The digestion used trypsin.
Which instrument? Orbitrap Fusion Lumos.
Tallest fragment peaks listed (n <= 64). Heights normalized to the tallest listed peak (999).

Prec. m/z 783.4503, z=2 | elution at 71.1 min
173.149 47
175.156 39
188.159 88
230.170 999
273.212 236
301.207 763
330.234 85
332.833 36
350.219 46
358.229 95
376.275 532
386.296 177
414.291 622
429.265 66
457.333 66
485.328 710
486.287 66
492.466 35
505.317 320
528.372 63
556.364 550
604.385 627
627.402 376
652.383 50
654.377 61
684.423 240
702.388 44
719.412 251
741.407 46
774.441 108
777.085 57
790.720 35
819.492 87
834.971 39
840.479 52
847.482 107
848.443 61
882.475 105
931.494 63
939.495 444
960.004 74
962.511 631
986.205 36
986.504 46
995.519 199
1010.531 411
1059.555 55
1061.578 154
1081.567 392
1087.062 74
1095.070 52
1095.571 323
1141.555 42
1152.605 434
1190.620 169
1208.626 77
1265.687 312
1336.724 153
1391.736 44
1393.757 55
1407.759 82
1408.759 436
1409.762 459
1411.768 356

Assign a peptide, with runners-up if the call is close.
* [TMT6plex]-ALAAAGYDVEK[TMT6plex]: secure, 99%

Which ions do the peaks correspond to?
230.170 is whole tag; 273.212 is a1; 301.207 is b1; 376.275 is y1; 386.296 is a2; 414.291 is b2; 457.333 is a3; 485.328 is b3; 505.317 is y2; 528.372 is a4; 556.364 is b4; 604.385 is y3; 627.402 is b5; 684.423 is b6; 702.388 is y4-NH3; 719.412 is y4; 774.441 is prec-H2O^2; 819.492 is a7; 847.482 is b7; 882.475 is y5; 939.495 is y6; 962.511 is b8; 1010.531 is y7; 1061.578 is b9; 1081.567 is y8; 1152.605 is y9; 1190.620 is b10; 1265.687 is y10

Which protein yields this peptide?
H15 domain-containing protein (H1-3, A0ABI7Y5R8), residues 66 to 76; number of other genes with the same peptide: 2.

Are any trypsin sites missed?
None were missed.

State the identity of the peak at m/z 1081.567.
For m/z 1081.567, the assignment is y8: the last 8 residues (AAGYDVEK), charge 1+.

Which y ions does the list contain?
y1, y2, y3, y4, y5, y6, y7, y8, y9 and y10.